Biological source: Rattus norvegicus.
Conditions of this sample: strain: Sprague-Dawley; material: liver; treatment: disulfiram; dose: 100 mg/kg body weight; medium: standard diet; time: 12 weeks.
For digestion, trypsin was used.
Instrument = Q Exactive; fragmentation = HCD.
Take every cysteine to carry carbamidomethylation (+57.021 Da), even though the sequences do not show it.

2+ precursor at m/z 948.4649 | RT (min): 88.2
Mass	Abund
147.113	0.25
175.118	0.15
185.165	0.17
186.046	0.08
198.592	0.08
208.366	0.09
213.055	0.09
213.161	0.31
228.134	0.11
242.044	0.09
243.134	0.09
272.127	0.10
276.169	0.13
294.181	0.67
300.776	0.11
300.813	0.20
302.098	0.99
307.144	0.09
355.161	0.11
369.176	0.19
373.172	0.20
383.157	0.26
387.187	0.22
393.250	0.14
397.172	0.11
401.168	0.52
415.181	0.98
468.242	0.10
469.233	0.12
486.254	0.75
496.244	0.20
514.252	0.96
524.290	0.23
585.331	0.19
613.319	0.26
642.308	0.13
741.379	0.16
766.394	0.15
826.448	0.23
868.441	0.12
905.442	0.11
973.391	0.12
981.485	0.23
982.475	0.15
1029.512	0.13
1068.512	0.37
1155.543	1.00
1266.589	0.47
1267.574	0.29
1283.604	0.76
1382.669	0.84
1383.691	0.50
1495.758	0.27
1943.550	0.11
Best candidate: VN(+0.98)GEIVQSSNTNQMVFK
Match probability: 0.98
Runners-up: none close
Modifications: deamidation on N2 | Molecular formula: C80H130N22O29S | Monoisotopic mass: 1894.9095 Da | Share of listed intensity explained: 76% | Bond coverage: 12 of 16 | Protein match: Oxaloacetate tautomerase Fahd2a, mitochondrial (Fahd2a, B2RYW9) | Organism: Rattus norvegicus | Observed mass: 1894.915 Da | Order not fixed by the main ion series: V1-G3, N10-T11, N12-Q13
Ions assigned:
  147.113 y1
  185.165 internal-IV-CO
  213.161 internal-IV
  228.134 internal-VQ
  243.134 internal-EI
  272.127 b3
  276.169 y2-H2O
  294.181 y2
  302.098 internal-N(+0.98)GE
  373.172 a4
  383.157 b4-H2O
  393.250 y3
  401.168 b4
  415.181 internal-N(+0.98)GEI
  486.254 a5
  496.244 b5-H2O
  514.252 b5
  524.290 y4
  613.319 b6
  642.308 y11^2
  741.379 b7
  766.394 y6
  981.485 y8
  1068.512 y9
  1155.543 y10
  1266.589 y11-NH3
  1283.604 y11
  1382.669 y12
  1495.758 y13